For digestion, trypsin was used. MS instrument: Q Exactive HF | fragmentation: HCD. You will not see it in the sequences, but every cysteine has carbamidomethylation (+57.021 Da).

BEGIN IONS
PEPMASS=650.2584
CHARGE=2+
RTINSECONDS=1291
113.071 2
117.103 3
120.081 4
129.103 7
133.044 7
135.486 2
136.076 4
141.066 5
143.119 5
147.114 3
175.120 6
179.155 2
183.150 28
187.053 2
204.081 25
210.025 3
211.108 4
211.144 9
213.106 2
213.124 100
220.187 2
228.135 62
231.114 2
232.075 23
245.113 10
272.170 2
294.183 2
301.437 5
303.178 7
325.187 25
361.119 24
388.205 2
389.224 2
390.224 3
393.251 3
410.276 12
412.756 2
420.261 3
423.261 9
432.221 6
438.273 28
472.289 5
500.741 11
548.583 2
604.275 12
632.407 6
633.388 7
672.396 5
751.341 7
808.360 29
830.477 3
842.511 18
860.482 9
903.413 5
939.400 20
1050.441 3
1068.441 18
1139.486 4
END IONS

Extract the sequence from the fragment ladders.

The precursor at m/z 650.2584 with charge 2+ has a neutral mass of 1298.502 Da.

The y-ion series, read from the C-terminus, with a start of 19.018 (water plus a proton):
y1 175.120: +156.102 = R
y2 303.178: +128.058 = Q
y3 432.221: +129.043 = E
y5 604.275: +172.054 = maybe D + G; order not shown
y6 751.341: +147.066 = F
y7 808.360: +57.019 = G
y8 939.400: +131.040 = M
y9 1068.441: +129.041 = E
y10 1139.486: +71.045 = A
Interval from the last y ion to the full peptide (MH+): 160.02 = C(+57.02)

b series read N-terminus first; origin at a proton (1.007):
b2 232.075: +231.068 = maybe A + C(+57.02); order not shown
b3 361.119: +129.044 = E

The steps fix CAEMGF[172.054 Da]EQR, where a mass stands for residues that they leave open.

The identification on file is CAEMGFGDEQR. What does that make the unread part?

172.054 Da is GD, whose residues add up to 172.048.
Total: 1298.502 Da calculated, 1298.502 Da from the precursor.

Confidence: very high
Annotation: 120.081 imm. F | 133.044 a1 | 175.120 y1 | 204.081 a2 | 232.075 b2 | 303.178 y2 | 361.119 b3 | 432.221 y3 | 604.275 y5 | 751.341 y6 | 808.360 y7 | 939.400 y8 | 1050.441 y9-18 | 1068.441 y9 | 1139.486 y10